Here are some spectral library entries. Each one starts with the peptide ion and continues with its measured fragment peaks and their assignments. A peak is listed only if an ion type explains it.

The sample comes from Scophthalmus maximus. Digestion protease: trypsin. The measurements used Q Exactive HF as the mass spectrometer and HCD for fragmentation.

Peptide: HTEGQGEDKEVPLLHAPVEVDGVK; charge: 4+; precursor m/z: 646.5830
110.0713 999 H immonium
129.1022 270 y1-H2O
130.0865 81 y1-NH3
147.1129 159 y1
169.1342 31 internal-VP-CO
181.1080 33 internal-HA-CO
183.1499 29 internal-PL-CO
197.1294 34 internal-VP
209.1030 51 internal-HA
211.1435 38 internal-PL
239.1139 91 b2
251.1511 28 internal-LH
303.2038 135 y3
324.2292 30 internal-PLL
418.2315 41 y4
421.7345 95 y8++
457.2542 36 y9++
517.2994 49 y5
525.7825 129 y10++
540.2648 41 internal-PVEVD
547.2353 40 b10-H2O++
553.2354 49 b5
556.2366 77 b10++
557.6094 318 b15+++
581.2884 314 b16+++
596.7668 45 b11-H2O++
605.7716 117 b11++
642.0809 230 prec-H2O++++
642.3297 323 prec-NH3++++
642.5747 200 prec-NH3++++ 13C
687.4004 197 y13++
689.6774 34 b19+++
701.8307 34 b13-H2O++
710.8400 182 b13++
739.3029 55 b7
745.4025 51 y7
758.3730 100 b14-H2O++
767.3817 426 b14++
782.4031 40 y22+++
801.4457 48 y15++
801.9460 57 y15++ 13C
816.0888 69 y23+++
816.4158 119 y23+++ 13C
835.9044 32 b15++
842.4622 834 y8
854.3264 78 b8
862.4164 38 b16-H2O++
913.4988 230 y9
1050.5568 86 y10
1169.5715 33 b22++
Confidence in the match: 99%

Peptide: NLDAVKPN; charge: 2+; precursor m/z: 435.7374
200.1394 999 a2
211.1078 53 b2-NH3
213.0868 16 y2-NH3
228.1342 198 b2
230.1137 275 y2
286.1397 111 internal-DAV
299.2083 17 internal-AVK
326.1339 25 b3-NH3
341.1839 19 y3-NH3
343.1620 39 b3
358.2084 181 y3
414.2328 22 internal-DAVK
427.2277 27 prec-NH3++
457.2780 65 y4
511.2870 25 y5-NH3
528.3143 141 y5
625.3333 25 y6-H2O
626.3173 63 y6-NH3
643.3410 401 y6
756.4266 14 y7
Confidence in the match: 99%